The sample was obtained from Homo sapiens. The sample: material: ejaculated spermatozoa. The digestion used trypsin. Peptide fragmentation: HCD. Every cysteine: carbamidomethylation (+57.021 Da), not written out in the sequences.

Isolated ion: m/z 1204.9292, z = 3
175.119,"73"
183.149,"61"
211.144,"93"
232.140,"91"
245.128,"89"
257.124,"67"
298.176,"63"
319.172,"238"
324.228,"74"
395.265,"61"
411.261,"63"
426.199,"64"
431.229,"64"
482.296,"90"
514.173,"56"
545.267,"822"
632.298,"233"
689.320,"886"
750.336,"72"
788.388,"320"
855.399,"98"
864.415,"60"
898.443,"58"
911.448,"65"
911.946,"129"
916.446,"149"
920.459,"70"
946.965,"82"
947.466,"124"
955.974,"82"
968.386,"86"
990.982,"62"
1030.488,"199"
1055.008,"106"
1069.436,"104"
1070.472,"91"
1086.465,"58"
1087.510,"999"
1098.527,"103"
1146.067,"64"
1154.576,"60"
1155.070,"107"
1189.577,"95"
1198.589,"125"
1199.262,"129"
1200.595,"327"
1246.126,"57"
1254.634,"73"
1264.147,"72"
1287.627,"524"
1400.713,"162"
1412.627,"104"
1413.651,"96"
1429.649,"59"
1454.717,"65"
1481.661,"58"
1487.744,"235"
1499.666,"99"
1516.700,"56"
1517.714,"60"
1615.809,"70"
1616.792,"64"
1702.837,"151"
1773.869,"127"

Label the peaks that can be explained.
175.119 -> y1 +R, 232.140 -> y2 +G, 319.172 -> y3 +S, 545.267 -> y5 +PE, 632.298 -> y6 +S, 689.320 -> y7 +G, 788.388 -> y8 +V, 916.446 -> y9 +Q, 1030.488 -> y10 +N, 1087.510 -> y11 +G, 1200.595 -> y12 +I, 1287.627 -> y13 +S, 1400.713 -> y14 +L, 1487.744 -> y15 +S, 1615.809 -> y16 +Q, 1702.837 -> y17 +S, 1773.869 -> y18 +A, 1264.147 -> y25++, 257.124 -> b2 +QQ, 1086.465 -> b9, 1429.649 -> b12 +PFV, 920.459 -> b16++, 955.974 -> b17++ +A, 898.443 -> y9-H2O, 514.173 -> b4-H2O, 968.386 -> b8-NH3, 1069.436 -> b9-NH3, 1412.627 -> b12-NH3, 1499.666 -> b13-NH3, 750.336 -> b13-NH3++, 855.399 -> b15-NH3++, 911.448 -> b16-H2O++, 911.946 -> b16-NH3++, 946.965 -> b17-H2O++, 947.466 -> b17-NH3++, 990.982 -> b18-NH3++, 1055.008 -> b19-NH3++, 1098.527 -> b20-NH3++, 1154.576 -> b21-H2O++, 1155.070 -> b21-NH3++, 1198.589 -> b22-NH3++, 1254.634 -> b23-H2O++, 183.149 -> internal PL-CO, 211.144 -> internal PL, 245.128 -> internal PF, 298.176 -> internal SPL, 324.228 -> internal PLL, 395.265 -> internal PLLA, 411.261 -> internal SPLL, 431.229 -> internal PFVS, 482.296 -> internal PLLAS

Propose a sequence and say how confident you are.
QQCDTSHKTPFVSPLLASQSLSIGNQVGSPESGR
Chance of being right: 0.99